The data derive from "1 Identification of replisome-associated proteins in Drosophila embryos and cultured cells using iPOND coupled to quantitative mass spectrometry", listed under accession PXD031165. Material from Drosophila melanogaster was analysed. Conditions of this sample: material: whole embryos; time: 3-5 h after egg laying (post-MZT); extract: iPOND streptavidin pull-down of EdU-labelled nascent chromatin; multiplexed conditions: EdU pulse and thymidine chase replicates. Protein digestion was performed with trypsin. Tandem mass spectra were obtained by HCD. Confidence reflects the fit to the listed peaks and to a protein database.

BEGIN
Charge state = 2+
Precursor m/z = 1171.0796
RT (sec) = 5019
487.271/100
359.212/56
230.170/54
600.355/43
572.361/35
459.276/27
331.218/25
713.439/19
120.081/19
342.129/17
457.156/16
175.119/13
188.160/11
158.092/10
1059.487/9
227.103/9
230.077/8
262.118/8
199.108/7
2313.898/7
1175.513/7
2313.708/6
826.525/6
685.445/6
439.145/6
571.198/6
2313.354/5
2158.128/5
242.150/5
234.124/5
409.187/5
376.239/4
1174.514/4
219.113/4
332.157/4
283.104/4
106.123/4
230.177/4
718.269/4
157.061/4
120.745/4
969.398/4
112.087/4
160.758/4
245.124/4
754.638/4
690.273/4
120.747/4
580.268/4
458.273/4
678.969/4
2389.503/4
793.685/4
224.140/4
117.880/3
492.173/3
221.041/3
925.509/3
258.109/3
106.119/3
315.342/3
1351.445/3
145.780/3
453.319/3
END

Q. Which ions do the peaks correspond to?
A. 487.271 is b2; 359.212 is b1; 230.170 is tag ion; 600.355 is b3; 572.361 is a3; 459.276 is a2; 331.218 is a1; 713.439 is b4; 120.081 is F immonium; 342.129 is int PED; 457.156 is int PEDD; 175.119 is y1; 158.092 is y1-NH3; 1059.487 is y10; 227.103 is int PE; 230.077 is int DN; 262.118 is int NF; 199.108 is int PE-CO; 826.525 is b5; 685.445 is a4; 571.198 is int PEDDN; 242.150 is int QL; 234.124 is int NF-CO; 409.187 is int NFF; 1174.514 is y11; 219.113 is int FA; 332.157 is y3-NH3; 718.269 is int PEDDNF; 112.087 is R-NH3 immonium; 245.124 is y2-NH3; 580.268 is y6; 492.173 is int DDNF

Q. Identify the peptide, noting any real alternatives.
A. (tmt)-EQLILPEDDNFFASGSSSR
ID confidence: 99%